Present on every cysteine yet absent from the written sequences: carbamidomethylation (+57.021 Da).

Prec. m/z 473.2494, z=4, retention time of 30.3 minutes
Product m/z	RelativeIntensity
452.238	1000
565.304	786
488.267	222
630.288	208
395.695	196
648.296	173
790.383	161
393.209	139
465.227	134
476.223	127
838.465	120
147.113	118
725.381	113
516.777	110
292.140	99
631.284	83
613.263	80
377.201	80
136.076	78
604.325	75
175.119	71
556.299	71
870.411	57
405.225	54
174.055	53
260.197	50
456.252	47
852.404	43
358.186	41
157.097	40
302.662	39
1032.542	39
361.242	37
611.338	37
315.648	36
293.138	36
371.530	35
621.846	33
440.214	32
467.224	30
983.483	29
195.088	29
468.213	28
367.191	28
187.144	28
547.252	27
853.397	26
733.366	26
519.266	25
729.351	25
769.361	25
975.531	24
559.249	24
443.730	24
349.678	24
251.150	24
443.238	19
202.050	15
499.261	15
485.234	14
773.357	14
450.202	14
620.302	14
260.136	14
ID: W(+31.99)KEATIPGHLNSYTIK [probable]
Modified residues: dioxidation on W1
Calculated mass: 1888.9683 Da
Share of listed intensity explained: 47%
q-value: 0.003
From protein: Fibronectin (FN1, P02751)
Taxon: Homo sapiens
Observed mass: 1888.968 Da
Order not shown by the fragments: W1-A4, S12-Y13
Identified fragments:
136.076,immonium Y
147.113,y1
195.088,internal-GH
251.150,internal-HL
260.197,y2
292.140,internal-PGH
315.648,b5-H2O++
361.242,y3
377.201,y10+++
405.225,internal-IPGH
488.267,y8++
516.777,y9++
519.266,internal-PGHLN
547.252,b4
556.299,y10-H2O++
565.304,y10++
611.338,y5
620.302,a5
621.846,y11++
630.288,b5-H2O
648.296,b5
725.381,y6
838.465,y7
975.531,y8
1032.542,y9

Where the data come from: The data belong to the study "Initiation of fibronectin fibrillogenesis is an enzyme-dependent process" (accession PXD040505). This one is from Homo sapiens. Digested with trypsin. Fragmented by HCD.